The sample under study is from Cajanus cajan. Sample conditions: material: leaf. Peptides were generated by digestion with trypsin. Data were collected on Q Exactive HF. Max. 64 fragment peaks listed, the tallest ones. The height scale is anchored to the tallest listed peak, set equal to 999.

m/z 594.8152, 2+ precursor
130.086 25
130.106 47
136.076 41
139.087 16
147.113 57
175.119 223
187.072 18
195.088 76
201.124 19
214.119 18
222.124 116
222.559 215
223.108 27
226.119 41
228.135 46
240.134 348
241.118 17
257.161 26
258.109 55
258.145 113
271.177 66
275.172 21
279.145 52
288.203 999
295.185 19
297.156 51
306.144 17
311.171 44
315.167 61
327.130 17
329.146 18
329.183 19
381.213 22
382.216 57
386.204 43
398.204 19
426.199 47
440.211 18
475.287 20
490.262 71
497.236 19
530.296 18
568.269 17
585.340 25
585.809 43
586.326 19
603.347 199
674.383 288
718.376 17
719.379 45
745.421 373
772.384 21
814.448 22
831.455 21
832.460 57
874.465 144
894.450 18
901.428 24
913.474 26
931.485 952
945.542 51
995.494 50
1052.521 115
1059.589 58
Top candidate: EKGEAALSDIR
How sure: 0.99
Close rivals: nothing close
Intensity explained: 75% | Protein match: Dehydrogenase/reductase SDR family member 12 (KK1_016544, A0A151T4P7) | Measured neutral mass: 1187.616 Da | Order taken from the database: S8-D9
Explained peaks:
130.086 25 unknown
130.106 47 unknown
136.076 41 unknown
139.087 16 unknown
147.113 57 unknown
175.119 223 y1
187.072 18 internal GE
195.088 76 unknown
201.124 19 internal LS
214.119 18 unknown
222.124 116 unknown
222.559 215 unknown
223.108 27 unknown
226.119 41 unknown
228.135 46 unknown
240.134 348 b2-18
241.118 17 b2-17
257.161 26 unknown
258.109 55 internal GEA
258.145 113 b2
271.177 66 y2-17
275.172 21 unknown
279.145 52 unknown
288.203 999 y2
295.185 19 unknown
297.156 51 b3-18
306.144 17 unknown
311.171 44 unknown
315.167 61 b3
327.130 17 unknown
329.146 18 internal GEAA
329.183 19 y6-17^2+
381.213 22 unknown
382.216 57 unknown
386.204 43 y3-17
398.204 19 unknown
426.199 47 b4-18
440.211 18 unknown
475.287 20 unknown
490.262 71 y4
497.236 19 b5-18
530.296 18 y10^2+
568.269 17 b6-18
585.340 25 y5-18
585.809 43 parent-18^2+
586.326 19 y5-17
603.347 199 y5
674.383 288 y6
718.376 17 unknown
719.379 45 unknown
745.421 373 y7
772.384 21 unknown
814.448 22 unknown
831.455 21 unknown
832.460 57 unknown
874.465 144 y8
894.450 18 unknown
901.428 24 b9
913.474 26 y9-18
931.485 952 y9
945.542 51 unknown
995.494 50 unknown
1052.521 115 unknown
1059.589 58 y10